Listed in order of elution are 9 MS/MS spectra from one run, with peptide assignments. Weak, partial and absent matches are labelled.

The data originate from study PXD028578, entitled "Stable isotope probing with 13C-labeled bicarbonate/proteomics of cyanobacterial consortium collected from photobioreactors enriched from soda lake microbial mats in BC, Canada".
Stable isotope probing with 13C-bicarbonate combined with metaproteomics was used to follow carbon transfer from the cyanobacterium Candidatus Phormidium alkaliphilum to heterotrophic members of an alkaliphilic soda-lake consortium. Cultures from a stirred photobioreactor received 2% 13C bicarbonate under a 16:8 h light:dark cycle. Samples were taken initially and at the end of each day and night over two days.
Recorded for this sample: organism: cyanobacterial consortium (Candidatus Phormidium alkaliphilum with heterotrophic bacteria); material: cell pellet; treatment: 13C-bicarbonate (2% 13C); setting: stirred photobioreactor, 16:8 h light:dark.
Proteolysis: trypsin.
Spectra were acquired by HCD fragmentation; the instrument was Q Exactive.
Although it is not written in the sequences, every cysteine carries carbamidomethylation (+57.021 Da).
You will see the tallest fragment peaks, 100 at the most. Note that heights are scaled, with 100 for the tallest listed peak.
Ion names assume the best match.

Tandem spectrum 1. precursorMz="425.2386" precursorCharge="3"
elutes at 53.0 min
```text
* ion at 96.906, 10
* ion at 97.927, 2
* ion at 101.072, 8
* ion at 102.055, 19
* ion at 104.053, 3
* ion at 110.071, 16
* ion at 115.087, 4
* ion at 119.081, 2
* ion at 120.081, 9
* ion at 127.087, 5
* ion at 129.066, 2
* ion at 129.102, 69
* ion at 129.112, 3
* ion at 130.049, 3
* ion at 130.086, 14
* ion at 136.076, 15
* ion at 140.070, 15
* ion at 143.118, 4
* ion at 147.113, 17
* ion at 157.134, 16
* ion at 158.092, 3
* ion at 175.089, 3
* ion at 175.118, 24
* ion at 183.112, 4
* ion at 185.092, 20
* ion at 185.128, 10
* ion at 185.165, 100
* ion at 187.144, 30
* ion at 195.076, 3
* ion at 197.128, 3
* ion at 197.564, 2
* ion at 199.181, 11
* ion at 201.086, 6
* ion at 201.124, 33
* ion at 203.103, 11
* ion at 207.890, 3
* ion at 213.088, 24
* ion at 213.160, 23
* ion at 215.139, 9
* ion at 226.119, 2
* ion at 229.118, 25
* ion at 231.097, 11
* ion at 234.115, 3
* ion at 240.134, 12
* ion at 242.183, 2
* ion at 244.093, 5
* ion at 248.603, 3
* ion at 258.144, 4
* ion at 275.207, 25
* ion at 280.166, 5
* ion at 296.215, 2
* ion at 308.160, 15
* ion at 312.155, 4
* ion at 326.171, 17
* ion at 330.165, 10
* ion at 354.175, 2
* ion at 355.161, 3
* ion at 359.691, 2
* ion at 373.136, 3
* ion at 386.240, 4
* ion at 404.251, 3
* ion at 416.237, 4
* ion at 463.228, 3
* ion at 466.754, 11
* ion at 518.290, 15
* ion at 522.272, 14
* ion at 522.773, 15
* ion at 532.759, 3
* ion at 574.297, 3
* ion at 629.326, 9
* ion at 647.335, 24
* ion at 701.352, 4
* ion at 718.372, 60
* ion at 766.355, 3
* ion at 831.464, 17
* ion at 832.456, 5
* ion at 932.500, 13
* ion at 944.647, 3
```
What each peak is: nothing assigned
Potential peptides: no confident match

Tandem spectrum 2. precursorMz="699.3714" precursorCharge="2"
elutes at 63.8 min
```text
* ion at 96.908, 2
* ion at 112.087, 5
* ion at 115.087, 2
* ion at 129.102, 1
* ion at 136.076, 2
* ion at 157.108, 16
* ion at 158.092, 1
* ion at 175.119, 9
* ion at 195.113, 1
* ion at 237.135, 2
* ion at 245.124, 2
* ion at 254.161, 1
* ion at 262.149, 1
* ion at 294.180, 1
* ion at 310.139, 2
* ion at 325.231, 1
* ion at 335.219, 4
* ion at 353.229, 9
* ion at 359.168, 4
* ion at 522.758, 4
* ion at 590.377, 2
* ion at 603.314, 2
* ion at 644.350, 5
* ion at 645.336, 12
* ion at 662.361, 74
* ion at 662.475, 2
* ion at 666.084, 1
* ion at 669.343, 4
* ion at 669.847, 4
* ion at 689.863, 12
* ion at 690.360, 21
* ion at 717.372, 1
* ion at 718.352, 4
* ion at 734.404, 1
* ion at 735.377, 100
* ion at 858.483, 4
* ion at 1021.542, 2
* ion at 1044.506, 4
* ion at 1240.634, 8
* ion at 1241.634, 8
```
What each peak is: imm(R-NH3) 112.09, imm(Y) 136.08, y1-H2O 157.11, y1-NH3 158.09, y1 175.12, int PP 195.11, b2-NH3 237.14, y2-NH3 245.12, b2 254.16, y2 262.15, int PVP 294.18, int PPD 310.14, a3 325.23, b3-H2O 335.22, b3 353.23, y3-NH3 359.17, y9^2 522.76, int PVPPDP 603.31, b6-H2O 644.35, b6-NH3 645.34, b6 662.36, precursor-H2O^2 689.86, precursor-NH3^2 690.36, y6-H2O 717.37, y6-NH3 718.35, y6 735.38, b8 858.48, b9 1021.54, y9 1044.51, y11 1240.63, y11 M+1 1241.63
Potential peptides: {"RPVPPDPVYNSR isolated at M+1": "confident"}

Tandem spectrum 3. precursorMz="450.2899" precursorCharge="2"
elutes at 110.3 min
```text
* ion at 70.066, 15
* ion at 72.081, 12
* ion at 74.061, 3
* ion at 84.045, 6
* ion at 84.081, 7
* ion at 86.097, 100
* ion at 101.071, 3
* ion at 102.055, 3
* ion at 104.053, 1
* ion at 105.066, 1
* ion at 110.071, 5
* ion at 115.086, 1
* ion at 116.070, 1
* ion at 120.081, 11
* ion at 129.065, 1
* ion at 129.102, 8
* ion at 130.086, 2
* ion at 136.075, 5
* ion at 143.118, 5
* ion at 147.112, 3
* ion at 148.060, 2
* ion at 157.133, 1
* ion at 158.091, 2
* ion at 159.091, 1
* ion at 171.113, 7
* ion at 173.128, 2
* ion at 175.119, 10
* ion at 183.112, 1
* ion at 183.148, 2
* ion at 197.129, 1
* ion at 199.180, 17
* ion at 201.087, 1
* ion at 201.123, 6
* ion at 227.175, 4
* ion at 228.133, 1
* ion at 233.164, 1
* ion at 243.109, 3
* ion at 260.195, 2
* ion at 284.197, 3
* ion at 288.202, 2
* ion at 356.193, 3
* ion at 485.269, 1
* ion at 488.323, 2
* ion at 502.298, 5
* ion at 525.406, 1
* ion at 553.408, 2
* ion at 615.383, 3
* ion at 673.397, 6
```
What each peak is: imm(Q-NH3) 84.05, imm(K-NH3) 84.08, imm(L/I) 86.10, imm(Q) 101.07, y1-H2O 129.10, y1-NH3 130.09, a2 143.12, y1 147.11, b2 171.11, int LI-CO 199.18, int LI 227.18, int IN 228.13, int NQ 243.11, y2 260.20, b3 284.20, int INQ 356.19, y4-NH3 485.27, y4 502.30, y5 615.38
Potential peptides: {"LGLINQLK isolated at M+1": "leaning"}

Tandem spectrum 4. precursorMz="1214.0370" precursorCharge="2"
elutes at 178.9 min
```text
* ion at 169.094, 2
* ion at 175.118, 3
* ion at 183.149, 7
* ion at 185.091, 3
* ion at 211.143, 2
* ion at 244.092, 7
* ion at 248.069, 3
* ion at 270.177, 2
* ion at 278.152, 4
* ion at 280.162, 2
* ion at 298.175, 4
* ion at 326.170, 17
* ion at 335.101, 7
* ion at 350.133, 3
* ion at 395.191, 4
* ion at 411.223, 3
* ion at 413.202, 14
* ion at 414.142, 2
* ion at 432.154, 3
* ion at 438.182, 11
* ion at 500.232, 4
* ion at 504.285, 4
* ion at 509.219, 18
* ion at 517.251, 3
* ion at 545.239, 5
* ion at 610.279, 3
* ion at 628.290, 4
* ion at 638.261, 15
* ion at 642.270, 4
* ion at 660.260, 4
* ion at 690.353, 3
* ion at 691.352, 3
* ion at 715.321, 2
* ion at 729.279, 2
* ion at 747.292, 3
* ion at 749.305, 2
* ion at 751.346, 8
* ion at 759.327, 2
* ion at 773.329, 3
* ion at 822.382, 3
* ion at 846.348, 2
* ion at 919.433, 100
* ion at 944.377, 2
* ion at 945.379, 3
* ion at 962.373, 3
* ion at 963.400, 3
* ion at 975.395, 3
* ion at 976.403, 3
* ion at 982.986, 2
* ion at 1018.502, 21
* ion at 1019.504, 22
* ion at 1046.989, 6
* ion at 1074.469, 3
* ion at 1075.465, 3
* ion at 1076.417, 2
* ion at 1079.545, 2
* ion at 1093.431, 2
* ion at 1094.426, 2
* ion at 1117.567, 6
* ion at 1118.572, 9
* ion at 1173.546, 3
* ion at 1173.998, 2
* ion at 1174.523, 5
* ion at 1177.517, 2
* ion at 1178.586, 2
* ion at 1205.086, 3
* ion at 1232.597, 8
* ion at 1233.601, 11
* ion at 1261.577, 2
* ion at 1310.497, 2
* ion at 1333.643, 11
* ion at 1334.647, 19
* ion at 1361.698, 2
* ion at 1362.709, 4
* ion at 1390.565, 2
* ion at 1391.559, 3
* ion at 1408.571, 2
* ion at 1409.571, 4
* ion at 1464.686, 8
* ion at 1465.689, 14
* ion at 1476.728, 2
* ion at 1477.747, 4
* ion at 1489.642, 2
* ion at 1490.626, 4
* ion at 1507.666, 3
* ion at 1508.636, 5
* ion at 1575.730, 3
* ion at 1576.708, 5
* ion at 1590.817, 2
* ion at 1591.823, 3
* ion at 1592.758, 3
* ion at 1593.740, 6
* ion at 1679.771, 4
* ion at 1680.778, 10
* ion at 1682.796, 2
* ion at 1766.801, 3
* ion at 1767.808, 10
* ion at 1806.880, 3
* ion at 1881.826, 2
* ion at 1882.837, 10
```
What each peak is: int PI-CO 183.15, int SP 185.09, int PI 211.14, b2 248.07, y2 278.15, int SPI-H2O 280.16, int SPI 298.18, int PID 326.17, b3 335.10, int DVVP 411.22, int SPID 413.20, b4-H2O 414.14, b4 432.15, y3 438.18, int PIDSS 500.23, y4 509.22, b5 545.24, int PIDSSQ 628.29, y5 638.26, b6 660.26, b7-H2O 729.28, b7 747.29, y6 751.35, y7 822.38, y8 919.43, b9-H2O 944.38, b9-H2O M+1 945.38, y9 1018.50, y9 M+1 1019.50, b10 1093.43, b10 M+1 1094.43, y10 1117.57, y10 M+1 1118.57, y11 1232.60, y11 M+1 1233.60, y12 1333.64, y12 M+1 1334.65, b13-H2O 1390.57, b13-H2O M+1 1391.56, b13 1408.57, b13 M+1 1409.57, y13 1464.69, y13 M+1 1465.69, y14-NH3 1575.73, y14 1592.76, y15 1679.77, y15 M+1 1680.78, y16 1766.80, y16 M+1 1767.81, y17 1881.83, y17 M+1 1882.84
Potential peptides: {"SCSPIDSSQMTDVVPALEACMK isolated at M+1": "confident"}

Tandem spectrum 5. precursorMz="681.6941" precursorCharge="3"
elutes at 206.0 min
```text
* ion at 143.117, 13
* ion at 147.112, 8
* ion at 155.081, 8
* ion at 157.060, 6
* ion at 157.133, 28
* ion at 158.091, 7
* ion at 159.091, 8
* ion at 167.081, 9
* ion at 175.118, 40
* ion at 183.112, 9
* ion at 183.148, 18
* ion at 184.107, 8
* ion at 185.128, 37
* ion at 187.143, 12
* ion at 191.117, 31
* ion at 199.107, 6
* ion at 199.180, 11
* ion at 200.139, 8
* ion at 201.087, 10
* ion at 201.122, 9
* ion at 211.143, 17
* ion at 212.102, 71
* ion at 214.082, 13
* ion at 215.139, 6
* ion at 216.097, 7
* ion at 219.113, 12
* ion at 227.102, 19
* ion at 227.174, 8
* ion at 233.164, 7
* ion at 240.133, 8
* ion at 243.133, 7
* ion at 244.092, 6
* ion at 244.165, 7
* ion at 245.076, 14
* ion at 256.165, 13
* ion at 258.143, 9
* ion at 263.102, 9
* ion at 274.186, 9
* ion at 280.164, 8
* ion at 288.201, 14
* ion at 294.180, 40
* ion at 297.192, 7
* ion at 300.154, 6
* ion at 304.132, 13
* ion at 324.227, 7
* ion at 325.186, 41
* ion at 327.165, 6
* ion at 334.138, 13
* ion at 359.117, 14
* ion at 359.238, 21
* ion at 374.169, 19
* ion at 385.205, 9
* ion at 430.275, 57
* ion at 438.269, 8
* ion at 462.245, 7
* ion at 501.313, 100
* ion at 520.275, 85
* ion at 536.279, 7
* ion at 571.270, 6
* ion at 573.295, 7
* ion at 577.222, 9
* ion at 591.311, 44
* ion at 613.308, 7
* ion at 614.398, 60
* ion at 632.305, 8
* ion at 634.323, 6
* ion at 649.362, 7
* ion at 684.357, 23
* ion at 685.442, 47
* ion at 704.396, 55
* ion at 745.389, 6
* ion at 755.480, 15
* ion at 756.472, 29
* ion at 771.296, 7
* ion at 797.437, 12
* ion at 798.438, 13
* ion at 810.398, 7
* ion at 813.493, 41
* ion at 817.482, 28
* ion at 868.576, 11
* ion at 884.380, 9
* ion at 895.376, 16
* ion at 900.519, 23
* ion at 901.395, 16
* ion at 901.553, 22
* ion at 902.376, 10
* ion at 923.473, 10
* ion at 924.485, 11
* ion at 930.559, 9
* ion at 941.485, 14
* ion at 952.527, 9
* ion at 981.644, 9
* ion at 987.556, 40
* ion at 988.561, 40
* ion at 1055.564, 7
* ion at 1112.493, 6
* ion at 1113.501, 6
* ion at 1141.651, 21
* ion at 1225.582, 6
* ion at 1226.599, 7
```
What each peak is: y1 147.11, a2 191.12, b2 219.11, y2 294.18, int PNL 325.19, b3 334.14, int DEN 359.12, int PEF 374.17, int LPNL 438.27, y4 520.28, int PNLPN 536.28, y5-H2O 573.30, b5 577.22, y5 591.31, int PNLPNL 649.36, y6 704.40, b7-NH3 771.30, y7 817.48, b8-NH3 884.38, b8 901.40, y8 930.56, b10 1112.49, b10 M+1 1113.50, y10 1141.65, b11 1225.58
Potential peptides: {"AFDENPNLPNLLLAPEFK isolated at M+1": "confident"}

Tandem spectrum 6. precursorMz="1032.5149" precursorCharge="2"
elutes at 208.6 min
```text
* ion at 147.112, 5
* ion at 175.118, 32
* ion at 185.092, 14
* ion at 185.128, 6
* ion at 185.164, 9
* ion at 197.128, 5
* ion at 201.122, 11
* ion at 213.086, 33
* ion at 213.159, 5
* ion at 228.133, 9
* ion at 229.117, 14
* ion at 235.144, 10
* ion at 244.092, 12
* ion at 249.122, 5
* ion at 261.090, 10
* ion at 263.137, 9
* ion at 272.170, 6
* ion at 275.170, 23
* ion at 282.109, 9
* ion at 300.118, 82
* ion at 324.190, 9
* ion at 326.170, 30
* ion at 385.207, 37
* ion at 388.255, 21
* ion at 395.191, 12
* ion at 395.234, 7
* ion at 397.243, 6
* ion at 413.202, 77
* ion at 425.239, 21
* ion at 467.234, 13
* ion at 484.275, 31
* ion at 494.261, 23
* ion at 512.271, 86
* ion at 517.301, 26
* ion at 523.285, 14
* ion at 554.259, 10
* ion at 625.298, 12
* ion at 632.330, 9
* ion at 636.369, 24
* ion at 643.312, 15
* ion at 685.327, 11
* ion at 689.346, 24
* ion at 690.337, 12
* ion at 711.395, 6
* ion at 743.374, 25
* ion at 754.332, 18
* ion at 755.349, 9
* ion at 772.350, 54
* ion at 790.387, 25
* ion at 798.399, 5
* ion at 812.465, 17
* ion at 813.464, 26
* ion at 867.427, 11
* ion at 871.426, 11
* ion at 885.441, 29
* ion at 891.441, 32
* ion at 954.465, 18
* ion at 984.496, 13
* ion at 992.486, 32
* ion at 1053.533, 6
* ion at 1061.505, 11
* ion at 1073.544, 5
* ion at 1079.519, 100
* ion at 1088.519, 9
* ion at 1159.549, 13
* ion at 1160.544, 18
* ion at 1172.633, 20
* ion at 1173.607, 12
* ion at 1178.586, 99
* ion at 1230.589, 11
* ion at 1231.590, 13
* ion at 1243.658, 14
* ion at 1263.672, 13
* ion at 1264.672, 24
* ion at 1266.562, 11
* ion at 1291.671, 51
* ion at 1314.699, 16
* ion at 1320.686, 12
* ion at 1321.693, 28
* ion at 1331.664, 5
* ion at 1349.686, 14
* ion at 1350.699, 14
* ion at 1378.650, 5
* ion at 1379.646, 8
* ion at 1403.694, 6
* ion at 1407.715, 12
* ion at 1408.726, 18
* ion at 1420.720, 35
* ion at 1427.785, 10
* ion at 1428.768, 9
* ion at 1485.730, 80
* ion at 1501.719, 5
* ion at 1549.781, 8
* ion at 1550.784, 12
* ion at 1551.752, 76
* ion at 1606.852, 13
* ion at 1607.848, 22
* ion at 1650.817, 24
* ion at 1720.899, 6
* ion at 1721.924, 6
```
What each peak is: y1 147.11, b2 185.09, int LV-CO 185.16, y2-NH3 201.12, int PD 213.09, int LV 213.16, int DL 229.12, int ME 261.09, y3 275.17, b3-H2O 282.11, b3 300.12, int PDL 326.17, a4 385.21, y4 388.26, b4-H2O 395.19, b4 413.20, int PDLV 425.24, a5 484.28, b5-H2O 494.26, b5 512.27, y5 517.30, b6-H2O 625.30, y6 632.33, b6 643.31, y7 689.35, b7-H2O 754.33, b7 772.35, y8 790.39, b8-H2O 867.43, b8 885.44, y9 891.44, b9 984.50, y10 992.49, b10-H2O 1053.53, y11-H2O 1061.51, y11 1079.52, y12 1178.59, y13 1291.67, y14-NH3 1403.69, y14 1420.72, y15 1551.75, y16 1650.82
Potential peptides: {"SPDLVMEIVSTTTGDELGAK isolated at M+1": "confident"}

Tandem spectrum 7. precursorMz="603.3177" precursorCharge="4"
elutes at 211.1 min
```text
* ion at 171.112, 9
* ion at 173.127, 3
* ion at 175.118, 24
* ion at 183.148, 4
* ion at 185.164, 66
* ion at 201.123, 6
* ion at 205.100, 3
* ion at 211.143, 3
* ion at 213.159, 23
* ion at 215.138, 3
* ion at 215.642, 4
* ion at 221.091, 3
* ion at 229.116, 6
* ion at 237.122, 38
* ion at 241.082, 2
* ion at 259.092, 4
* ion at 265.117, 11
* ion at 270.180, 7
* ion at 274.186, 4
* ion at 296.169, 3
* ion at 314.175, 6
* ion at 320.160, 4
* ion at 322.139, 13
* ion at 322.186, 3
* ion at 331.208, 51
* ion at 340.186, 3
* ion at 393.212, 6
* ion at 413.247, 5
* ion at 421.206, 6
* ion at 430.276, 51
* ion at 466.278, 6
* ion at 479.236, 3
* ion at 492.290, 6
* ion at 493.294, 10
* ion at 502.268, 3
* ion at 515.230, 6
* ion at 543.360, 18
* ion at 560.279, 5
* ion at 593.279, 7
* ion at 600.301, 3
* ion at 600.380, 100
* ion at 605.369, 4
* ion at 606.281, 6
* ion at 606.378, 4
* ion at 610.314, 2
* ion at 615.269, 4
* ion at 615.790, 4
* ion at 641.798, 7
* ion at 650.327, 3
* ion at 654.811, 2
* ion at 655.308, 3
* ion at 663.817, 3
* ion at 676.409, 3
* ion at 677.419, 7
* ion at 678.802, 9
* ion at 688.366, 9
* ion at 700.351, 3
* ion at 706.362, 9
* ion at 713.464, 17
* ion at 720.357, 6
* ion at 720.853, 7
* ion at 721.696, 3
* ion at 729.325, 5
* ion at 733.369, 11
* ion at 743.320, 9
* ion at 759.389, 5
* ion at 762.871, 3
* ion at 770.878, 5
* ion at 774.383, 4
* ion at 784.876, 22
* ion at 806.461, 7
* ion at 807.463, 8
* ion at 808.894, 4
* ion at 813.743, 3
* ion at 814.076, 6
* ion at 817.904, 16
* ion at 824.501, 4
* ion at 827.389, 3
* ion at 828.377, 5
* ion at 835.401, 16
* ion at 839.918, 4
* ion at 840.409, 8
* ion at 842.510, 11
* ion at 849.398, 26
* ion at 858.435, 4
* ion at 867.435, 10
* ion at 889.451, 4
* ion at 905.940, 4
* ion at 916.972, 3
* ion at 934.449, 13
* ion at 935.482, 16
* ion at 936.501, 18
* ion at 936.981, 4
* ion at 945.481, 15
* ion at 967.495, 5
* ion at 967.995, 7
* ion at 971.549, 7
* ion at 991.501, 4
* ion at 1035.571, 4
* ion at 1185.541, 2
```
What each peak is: nothing assigned
Potential peptides: unassigned

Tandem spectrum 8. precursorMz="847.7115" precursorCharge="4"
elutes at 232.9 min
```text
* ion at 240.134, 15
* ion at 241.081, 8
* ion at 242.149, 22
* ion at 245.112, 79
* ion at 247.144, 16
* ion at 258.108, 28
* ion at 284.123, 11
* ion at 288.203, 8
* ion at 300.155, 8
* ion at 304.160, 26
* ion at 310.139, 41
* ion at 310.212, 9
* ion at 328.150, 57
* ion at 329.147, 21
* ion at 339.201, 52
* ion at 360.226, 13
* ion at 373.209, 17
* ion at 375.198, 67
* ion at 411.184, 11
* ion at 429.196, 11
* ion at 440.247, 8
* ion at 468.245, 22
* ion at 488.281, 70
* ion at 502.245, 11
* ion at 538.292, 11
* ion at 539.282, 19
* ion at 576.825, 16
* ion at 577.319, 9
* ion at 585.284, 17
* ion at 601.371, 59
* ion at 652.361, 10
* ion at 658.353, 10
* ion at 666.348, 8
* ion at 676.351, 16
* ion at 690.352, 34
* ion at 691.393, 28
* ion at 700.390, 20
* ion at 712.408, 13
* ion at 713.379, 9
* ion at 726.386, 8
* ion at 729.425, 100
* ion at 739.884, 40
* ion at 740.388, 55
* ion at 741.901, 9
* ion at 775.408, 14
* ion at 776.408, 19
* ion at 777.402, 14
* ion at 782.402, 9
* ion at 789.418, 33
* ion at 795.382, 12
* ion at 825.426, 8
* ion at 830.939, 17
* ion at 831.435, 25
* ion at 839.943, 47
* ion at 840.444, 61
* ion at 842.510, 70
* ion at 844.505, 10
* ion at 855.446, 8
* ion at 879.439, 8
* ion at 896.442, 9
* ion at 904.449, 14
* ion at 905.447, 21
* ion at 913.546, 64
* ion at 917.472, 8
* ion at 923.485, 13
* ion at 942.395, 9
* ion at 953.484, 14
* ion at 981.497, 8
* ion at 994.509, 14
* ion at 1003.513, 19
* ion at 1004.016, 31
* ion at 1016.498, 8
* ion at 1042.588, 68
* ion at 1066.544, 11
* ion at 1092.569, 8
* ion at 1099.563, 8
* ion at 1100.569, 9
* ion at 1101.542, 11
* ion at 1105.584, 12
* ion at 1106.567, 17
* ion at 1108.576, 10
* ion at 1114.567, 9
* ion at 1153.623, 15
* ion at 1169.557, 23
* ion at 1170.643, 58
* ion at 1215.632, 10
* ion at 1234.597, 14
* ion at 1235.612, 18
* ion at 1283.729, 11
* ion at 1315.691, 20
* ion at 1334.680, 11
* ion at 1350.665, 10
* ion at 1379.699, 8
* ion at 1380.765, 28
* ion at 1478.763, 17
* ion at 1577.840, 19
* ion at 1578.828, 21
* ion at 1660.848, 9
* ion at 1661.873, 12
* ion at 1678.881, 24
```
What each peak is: int IQ 242.15, int QE 258.11, y2 304.16, int TPE-H2O 310.14, int PIV 310.21, int TPE 328.15, int QEA 329.15, int PIQ 339.20, y3 375.20, int TPET 429.20, int TPIQ 440.25, int PIQE 468.25, y4 488.28, int PIQEA 539.28, y10-H2O^2 576.83, y10-NH3^2 577.32, b11^2 585.28, y5 601.37, int PIQEAI 652.36, int PETPIQ 666.35, b13^2 690.35, y6 729.43, b14^2 739.88, b14^2 M+1 740.39, b15^2 789.42, b16-H2O^2 830.94, b16-NH3^2 831.44, b16^2 839.94, b16^2 M+1 840.44, y7 842.51, y8 913.55, b9 917.47, b19-H2O^2 994.51, b19^2 1003.51, b19^2 M+1 1004.02, y9 1042.59, b21^2 1108.58, y10-NH3 1153.62, b11 1169.56, y10 1170.64, y11 1283.73, b13 1379.70, b14 1478.76, b15 1577.84, b16 1678.88
Potential peptides: {"VKSVADVMSHDPIVVTPETPIQEAIQIIAER isolated at M+2": "confident"}

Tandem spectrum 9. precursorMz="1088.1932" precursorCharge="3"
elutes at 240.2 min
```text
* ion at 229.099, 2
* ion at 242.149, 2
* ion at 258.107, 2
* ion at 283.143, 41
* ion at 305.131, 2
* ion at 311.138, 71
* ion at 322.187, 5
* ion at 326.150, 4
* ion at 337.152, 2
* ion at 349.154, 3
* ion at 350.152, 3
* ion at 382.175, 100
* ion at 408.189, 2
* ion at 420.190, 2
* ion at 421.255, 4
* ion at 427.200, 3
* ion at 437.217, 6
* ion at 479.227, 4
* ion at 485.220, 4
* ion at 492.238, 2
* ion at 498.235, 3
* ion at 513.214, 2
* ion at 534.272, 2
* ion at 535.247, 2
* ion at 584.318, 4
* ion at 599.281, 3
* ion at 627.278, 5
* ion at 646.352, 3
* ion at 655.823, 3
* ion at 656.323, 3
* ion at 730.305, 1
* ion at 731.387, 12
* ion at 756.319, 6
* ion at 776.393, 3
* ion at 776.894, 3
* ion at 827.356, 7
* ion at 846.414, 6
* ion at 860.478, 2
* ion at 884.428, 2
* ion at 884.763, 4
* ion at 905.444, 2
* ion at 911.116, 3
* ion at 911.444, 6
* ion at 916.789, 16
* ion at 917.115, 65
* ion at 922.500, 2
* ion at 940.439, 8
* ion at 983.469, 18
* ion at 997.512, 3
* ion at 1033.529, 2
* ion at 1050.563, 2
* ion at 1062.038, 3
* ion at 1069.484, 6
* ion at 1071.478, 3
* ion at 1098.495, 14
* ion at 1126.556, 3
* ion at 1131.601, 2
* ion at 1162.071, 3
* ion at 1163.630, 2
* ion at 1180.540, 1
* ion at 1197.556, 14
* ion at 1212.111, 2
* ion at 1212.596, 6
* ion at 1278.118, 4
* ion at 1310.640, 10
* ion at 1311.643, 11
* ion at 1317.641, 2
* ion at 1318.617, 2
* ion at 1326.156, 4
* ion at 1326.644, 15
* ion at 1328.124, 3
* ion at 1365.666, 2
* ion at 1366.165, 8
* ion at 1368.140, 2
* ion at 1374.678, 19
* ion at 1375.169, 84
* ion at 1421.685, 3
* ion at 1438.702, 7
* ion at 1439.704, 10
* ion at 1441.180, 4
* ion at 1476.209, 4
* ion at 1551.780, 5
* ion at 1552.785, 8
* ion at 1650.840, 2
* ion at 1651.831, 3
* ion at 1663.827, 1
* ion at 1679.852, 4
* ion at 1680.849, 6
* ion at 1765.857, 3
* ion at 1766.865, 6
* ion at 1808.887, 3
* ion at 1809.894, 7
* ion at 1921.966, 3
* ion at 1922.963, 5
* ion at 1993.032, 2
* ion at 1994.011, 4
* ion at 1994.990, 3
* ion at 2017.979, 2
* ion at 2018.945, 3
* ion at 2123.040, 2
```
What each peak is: int MP 229.10, int LQ 242.15, a2 283.14, b2 311.14, y2 322.19, int FAM 350.15, b3 382.18, y3 421.26, int PPMT 427.20, a4 485.22, y7^2 492.24, int PPMTA 498.24, b4 513.21, y4 584.32, y9^2 599.28, int PPMTAE 627.28, y10^2 655.82, y10^2 M+1 656.32, y5 731.39, y12^2 776.39, y12^2 M+1 776.89, y6 846.41, y14^2 905.44, y7 983.47, y16^2 997.51, y17^2 1062.04, y8 1098.50, y18^2 1126.56, y19^2 1162.07, y9-NH3 1180.54, y9 1197.56, y20^2 1212.60, y21^2 1278.12, y10 1310.64, y10 M+1 1311.64, y22-H2O^2 1317.64, y22^2 1326.64, y23-H2O^2 1366.17, y23^2 1375.17, y11-NH3 1421.69, y11 1438.70, y11 M+1 1439.70, y25^2 1476.21, y12 1551.78, y12 M+1 1552.79, y13-NH3 1663.83, y13 1680.85, y14 1809.89, y15 1922.96, y16 1994.01, y17 2123.04
Potential peptides: {"YFAMPPMTAEEALEQ[Deamidated]LQLVDHDFYVFR isolated at M+1": "leaning", "YFAMPPMTAEEALEQLQ[Deamidated]LVDHDFYVFR isolated at M+1": "doubtful"}